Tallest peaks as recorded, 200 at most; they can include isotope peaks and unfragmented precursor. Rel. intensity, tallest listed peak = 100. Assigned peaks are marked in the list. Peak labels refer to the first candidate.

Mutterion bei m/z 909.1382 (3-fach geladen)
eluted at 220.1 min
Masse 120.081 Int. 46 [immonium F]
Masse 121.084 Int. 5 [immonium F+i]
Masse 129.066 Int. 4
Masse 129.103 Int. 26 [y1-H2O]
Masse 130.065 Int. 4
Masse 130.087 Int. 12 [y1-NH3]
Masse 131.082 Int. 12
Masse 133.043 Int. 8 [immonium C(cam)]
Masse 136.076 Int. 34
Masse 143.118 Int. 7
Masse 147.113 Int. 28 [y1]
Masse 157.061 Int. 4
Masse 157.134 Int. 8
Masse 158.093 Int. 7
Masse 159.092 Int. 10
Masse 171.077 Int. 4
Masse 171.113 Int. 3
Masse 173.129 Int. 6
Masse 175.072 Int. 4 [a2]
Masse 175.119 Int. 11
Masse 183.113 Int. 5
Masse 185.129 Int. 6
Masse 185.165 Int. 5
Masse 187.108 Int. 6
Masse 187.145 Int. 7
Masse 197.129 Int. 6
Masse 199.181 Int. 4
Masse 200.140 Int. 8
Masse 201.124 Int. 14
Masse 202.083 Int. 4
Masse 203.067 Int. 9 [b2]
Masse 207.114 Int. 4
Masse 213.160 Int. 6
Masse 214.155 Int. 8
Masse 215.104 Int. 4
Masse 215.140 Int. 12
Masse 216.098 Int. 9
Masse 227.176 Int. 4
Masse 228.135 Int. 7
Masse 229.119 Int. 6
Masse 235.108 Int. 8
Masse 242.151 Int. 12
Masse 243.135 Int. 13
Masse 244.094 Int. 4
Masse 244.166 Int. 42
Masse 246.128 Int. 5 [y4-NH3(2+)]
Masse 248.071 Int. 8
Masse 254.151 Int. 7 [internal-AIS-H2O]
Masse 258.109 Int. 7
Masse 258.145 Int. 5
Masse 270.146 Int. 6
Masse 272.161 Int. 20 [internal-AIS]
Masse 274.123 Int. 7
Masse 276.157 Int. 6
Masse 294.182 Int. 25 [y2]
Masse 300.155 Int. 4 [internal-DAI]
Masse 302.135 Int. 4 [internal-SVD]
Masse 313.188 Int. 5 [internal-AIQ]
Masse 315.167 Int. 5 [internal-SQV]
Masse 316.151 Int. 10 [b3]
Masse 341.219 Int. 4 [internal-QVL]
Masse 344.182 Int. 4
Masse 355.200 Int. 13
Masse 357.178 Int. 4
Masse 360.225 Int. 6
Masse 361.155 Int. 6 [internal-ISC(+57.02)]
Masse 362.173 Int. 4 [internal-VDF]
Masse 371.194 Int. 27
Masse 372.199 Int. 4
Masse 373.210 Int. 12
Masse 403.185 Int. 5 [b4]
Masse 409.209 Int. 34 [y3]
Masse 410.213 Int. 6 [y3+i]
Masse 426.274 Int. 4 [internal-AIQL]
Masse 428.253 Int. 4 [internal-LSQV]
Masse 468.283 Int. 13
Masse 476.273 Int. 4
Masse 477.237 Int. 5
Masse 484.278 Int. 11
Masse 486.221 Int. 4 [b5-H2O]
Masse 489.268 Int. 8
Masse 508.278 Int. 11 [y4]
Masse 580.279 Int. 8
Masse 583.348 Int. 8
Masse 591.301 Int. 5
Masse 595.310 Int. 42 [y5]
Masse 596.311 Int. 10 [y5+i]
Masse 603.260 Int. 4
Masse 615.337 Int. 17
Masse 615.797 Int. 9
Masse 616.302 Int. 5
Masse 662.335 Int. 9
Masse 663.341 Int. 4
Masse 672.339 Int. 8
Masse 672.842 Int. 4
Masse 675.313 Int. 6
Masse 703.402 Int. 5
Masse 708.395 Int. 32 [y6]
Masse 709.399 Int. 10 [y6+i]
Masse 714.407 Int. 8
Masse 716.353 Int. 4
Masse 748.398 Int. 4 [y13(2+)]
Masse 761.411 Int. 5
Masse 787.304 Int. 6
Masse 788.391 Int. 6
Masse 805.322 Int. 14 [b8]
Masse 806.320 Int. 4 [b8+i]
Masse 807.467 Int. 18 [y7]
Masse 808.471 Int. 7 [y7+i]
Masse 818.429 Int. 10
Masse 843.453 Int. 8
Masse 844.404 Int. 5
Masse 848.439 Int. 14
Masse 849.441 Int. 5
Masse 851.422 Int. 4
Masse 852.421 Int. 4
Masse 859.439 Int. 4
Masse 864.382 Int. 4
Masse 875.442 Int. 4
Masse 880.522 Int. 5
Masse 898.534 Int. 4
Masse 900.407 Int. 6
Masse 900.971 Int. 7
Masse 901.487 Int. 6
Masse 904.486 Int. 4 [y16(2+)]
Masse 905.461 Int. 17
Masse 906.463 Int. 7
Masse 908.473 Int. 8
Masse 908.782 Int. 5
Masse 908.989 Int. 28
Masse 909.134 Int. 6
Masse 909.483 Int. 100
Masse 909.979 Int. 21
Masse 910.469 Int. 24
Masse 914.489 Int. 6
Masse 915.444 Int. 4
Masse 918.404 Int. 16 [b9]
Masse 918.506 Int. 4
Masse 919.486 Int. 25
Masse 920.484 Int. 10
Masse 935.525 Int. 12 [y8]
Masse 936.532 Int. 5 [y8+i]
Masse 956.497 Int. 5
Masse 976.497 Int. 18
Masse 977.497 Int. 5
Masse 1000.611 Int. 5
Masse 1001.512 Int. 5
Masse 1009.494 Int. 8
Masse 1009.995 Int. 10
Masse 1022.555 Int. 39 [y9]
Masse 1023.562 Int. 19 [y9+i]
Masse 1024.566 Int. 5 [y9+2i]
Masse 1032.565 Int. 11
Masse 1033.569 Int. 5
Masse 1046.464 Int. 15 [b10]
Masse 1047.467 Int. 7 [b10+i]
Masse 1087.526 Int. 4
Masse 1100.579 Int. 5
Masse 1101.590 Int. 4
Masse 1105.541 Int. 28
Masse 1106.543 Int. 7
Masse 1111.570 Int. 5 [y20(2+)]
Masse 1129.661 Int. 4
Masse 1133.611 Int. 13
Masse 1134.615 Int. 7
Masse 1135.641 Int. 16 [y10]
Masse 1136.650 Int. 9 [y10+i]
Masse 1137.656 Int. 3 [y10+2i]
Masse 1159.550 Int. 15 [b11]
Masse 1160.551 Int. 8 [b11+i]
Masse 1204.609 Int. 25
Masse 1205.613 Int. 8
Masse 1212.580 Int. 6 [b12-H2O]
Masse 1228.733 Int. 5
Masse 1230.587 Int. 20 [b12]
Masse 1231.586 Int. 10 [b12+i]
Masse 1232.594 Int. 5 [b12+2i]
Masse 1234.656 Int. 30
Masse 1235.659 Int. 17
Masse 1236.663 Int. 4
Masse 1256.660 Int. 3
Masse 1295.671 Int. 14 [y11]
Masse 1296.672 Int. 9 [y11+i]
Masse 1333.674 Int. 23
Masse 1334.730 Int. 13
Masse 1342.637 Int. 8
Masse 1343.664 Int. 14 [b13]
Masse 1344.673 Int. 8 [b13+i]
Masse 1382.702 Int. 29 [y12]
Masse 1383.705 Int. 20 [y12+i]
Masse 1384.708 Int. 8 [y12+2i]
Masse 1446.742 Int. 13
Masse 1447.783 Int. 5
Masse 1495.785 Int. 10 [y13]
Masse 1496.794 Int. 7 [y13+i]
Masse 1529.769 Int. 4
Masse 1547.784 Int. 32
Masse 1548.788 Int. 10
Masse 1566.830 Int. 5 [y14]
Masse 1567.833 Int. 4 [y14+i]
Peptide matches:
#1 SDLSTDDAIQLAISC(+57.02)LSQVLSVDFK: secure, 99%
Mods: carbamidomethylation on C15 | Chemical formula: C117H193N29O43S | Calculated monoisotopic mass: 2724.3528 Da | Precursor mass error: +14.7 ppm | Matched intensity: 38% | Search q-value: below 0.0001 | Protein: Proteasome subunit alpha type (732998, Q1HPR1) | Species: Bombyx mori | Neutral mass: 2724.393 Da

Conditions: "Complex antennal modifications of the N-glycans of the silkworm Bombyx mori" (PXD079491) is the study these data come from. The sample originates from Bombyx mori. Digestion enzyme: trypsin. How were the spectra acquired? On Q Exactive HF, using HCD.